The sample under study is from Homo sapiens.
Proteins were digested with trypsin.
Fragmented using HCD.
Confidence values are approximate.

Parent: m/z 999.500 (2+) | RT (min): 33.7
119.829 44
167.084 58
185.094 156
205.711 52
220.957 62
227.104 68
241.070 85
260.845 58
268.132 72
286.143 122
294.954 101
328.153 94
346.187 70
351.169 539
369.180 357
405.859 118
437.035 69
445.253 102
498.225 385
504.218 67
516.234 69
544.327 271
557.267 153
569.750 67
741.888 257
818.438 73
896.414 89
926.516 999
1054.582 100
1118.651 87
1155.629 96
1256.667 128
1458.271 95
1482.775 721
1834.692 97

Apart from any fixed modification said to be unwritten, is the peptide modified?
Yes, it has acetylation on the N-terminus.

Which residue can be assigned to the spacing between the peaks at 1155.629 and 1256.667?
Delta = 101.038; match: threonine (T) (residue mass 101.048).

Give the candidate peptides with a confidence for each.
#1 [Acetyl]-AATTEPETTQPEGVVVNGR 99%

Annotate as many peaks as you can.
{"y3": 346.187, "y4": 445.253, "y5": 544.327, "y9": 926.516, "y10": 1054.582, "y11": 1155.629, "y12": 1256.667, "y14": 1482.775, "y14++": 741.888, "b2": 185.094, "b3": 286.143, "b5": 516.234, "b2-H2O": 167.084, "b3-H2O": 268.132, "b4-H2O": 369.180, "b5-H2O": 498.225, "internal-EP": 227.104, "internal-TEP": 328.153}

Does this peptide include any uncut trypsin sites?
Missed sites: 0.

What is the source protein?
Beta-adducin (ADD2, P35612), residues 634 to 652.

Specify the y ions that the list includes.
y3, y4, y5, y9, y10, y11, y12 and y14.

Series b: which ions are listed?
b2, b3 and b5.